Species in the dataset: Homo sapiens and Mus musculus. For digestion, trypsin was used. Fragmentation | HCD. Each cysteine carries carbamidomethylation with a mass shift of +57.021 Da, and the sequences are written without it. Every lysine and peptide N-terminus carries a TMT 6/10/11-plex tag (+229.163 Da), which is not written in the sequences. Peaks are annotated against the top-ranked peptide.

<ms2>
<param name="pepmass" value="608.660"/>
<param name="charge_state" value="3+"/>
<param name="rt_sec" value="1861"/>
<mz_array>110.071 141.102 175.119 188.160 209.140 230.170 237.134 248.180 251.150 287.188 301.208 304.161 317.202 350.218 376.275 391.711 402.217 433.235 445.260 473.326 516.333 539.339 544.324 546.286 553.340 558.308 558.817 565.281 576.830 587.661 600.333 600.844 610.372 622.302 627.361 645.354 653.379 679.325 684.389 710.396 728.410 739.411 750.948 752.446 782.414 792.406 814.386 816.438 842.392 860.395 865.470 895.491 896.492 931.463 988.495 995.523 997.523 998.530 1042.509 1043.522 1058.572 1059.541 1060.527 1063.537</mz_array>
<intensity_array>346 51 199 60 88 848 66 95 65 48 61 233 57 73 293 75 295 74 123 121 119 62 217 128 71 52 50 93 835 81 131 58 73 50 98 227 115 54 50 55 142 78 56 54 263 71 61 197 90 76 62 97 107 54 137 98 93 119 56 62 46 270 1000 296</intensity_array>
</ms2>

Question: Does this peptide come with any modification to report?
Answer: Yes, record oxidation on M4.

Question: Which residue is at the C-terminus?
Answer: R (arginine).

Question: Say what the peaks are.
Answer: imm H (110.071); y1 (175.119); cleaved tag (230.170); y2 (304.161); b1 (317.202); LHV internal (350.218); y6++ (391.711); b2 (445.260); a3 (516.333); b3 (544.324); y4 (546.286); b4-CH4SO (627.361); y5 (645.354); b5-CH4SO (728.410); y6 (782.414); b5 (792.406); b6-CH4SO (865.470); y7 (895.491); y7 isotope (896.492)

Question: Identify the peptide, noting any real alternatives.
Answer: SQVM(ox)THLHVIEER
ID confidence: 99%
Could also be: -

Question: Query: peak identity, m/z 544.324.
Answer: Peak m/z 544.324 -> b3: the first 3 residues (SQV), charge 1+.